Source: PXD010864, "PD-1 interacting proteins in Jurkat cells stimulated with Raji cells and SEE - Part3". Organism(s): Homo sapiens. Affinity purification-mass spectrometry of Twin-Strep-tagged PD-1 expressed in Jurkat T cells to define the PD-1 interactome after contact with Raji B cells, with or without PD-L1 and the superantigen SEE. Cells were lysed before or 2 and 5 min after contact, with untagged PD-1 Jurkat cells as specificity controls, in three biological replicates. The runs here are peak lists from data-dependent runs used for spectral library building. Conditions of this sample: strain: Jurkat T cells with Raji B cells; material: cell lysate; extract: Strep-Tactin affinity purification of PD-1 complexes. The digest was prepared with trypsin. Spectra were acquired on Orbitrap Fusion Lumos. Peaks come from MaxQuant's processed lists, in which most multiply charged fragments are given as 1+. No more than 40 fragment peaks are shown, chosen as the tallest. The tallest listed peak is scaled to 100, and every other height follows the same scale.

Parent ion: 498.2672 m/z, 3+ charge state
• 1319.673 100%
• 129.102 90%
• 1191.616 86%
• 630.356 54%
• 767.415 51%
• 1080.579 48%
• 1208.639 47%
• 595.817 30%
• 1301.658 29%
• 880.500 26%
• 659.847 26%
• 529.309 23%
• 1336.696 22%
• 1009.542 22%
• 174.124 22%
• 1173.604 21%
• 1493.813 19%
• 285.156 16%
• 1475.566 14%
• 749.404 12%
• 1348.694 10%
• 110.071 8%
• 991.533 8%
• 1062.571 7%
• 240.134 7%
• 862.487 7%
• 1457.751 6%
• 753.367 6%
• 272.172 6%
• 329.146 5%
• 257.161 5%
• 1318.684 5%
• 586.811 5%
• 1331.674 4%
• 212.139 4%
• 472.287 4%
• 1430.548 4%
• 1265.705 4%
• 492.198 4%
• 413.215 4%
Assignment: [Carbamidomethyl]-VQQAELHTGSLPR [75%]
Peak annotations: imm. H 110.071; a1 129.102; a2 257.161; y2 272.172; b2 285.156; internal QAE 329.146; b3 413.215; y4 472.287; y5 529.309; y11-H2O++ 595.817; y6 630.356; b12++ 659.847; y7-H2O 749.404; y7 767.415; y8-H2O 862.487; y8 880.500; y9-H2O 991.533; y9 1009.542; y10-H2O 1062.571; y10 1080.579; y11-NH3 1191.616; y11 1208.639; b12-NH3 1301.658; b12 1318.684; y12-NH3 1319.673; y12 1336.696